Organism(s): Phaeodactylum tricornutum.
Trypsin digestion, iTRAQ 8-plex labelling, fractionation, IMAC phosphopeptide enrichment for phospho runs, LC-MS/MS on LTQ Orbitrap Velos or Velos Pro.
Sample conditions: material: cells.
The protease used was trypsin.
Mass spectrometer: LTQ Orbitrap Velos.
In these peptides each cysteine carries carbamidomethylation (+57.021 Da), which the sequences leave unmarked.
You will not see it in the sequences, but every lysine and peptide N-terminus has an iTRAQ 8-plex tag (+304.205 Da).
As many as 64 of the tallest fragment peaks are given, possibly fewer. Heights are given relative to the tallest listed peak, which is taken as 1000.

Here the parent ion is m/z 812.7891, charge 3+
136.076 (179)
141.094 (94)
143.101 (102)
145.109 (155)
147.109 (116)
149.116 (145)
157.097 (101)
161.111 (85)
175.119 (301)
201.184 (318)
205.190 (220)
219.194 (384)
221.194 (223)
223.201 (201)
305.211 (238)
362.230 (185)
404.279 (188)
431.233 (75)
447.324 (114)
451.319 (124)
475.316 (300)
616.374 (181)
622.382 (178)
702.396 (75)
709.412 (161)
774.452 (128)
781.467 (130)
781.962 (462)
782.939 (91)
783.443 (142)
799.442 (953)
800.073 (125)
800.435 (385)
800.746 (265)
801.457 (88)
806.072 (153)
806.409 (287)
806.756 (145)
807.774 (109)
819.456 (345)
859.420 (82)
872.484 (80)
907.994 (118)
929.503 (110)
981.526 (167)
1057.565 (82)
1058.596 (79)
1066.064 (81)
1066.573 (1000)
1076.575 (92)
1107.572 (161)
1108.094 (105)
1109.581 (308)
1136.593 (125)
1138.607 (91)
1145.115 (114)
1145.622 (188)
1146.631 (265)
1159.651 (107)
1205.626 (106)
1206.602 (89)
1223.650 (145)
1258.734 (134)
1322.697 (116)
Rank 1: GIFSYGFEKPSAIQQR (confident, 99%)
Modifications: only the fixed ones
Molecular formula: C98[13C]14H174N28[15N]2O30
Calculated mass: 2435.3423 Da
Mass error: +1.3 ppm
Explained intensity: 35%
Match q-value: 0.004
From protein: RNA helicase (PHATR_25743, B5Y531)
Organism: Phaeodactylum tricornutum
Measured neutral mass: 2435.345 Da
Order taken from the database: S11-I13
What each peak is:
136.076,imm. Y
175.119,y1
305.211,intact tag
362.230,b1
431.233,y3
447.324,a2
475.316,b2
616.374,y8^2+
622.382,b3
702.396,y6
709.412,b4
782.939,y11^2+
783.443,y11^2+ isotope
799.442,y7
819.456,b9^2+
872.484,b5
907.994,y13^2+
929.503,b6
981.526,y14^2+
1058.596,b14-H2O^2+
1076.575,b7
1205.626,b8